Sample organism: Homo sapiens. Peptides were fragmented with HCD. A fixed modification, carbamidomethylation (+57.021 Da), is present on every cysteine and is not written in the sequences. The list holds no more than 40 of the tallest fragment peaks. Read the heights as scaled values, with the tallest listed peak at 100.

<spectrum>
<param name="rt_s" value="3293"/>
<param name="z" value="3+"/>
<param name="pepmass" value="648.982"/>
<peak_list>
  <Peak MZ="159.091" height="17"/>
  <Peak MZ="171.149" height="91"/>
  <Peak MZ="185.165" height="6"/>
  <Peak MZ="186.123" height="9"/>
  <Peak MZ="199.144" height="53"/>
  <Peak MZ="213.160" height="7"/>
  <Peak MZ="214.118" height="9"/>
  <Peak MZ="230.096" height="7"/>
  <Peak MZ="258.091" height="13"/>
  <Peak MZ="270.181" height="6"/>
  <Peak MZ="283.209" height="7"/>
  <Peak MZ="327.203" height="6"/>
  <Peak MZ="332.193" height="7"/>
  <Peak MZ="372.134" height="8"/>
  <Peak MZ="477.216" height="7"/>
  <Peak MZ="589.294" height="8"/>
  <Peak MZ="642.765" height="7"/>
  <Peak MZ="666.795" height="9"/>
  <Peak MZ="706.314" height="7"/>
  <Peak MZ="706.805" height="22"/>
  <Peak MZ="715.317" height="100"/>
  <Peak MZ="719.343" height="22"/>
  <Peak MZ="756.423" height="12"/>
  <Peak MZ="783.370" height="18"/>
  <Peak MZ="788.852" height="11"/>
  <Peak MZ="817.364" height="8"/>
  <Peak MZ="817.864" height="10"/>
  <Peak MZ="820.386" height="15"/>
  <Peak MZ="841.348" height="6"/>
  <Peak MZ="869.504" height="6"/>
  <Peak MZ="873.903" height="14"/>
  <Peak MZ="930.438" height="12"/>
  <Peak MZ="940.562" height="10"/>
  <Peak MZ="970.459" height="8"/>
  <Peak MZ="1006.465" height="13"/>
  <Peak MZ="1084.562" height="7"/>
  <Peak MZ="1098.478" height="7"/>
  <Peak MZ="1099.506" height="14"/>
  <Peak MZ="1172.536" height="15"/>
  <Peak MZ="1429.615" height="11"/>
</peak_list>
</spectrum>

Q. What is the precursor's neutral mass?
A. Result 1943.924 Da; calc: (m/z − 1.00728) × 3.

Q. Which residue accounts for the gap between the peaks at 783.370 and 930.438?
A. The difference is 147.068, which corresponds to phenylalanine (F), residue mass 147.068.

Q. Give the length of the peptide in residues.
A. 17 residues in total.

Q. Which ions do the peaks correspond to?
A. a2 = 171.149; int. VL-CO = 185.165; b2 = 199.144; int. VL = 213.160; int. PC-CO = 230.096; int. PC = 258.091; int. VLG = 270.181; y3 = 332.193; int. PCN = 372.134; y5 = 589.294; y11^2 = 666.795; y12-H2O^2 = 706.314; y12-NH3^2 = 706.805; y12^2 = 715.317; y7 = 783.370; y13^2 = 788.852; y14^2 = 817.364; y14^2 isotope = 817.864; y15^2 = 873.903; y8 = 930.438; y10 = 1172.536; y12 = 1429.615

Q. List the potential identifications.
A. VVLGFPCNQFGHQENAK
Probability correct: 99%
Alternatives: none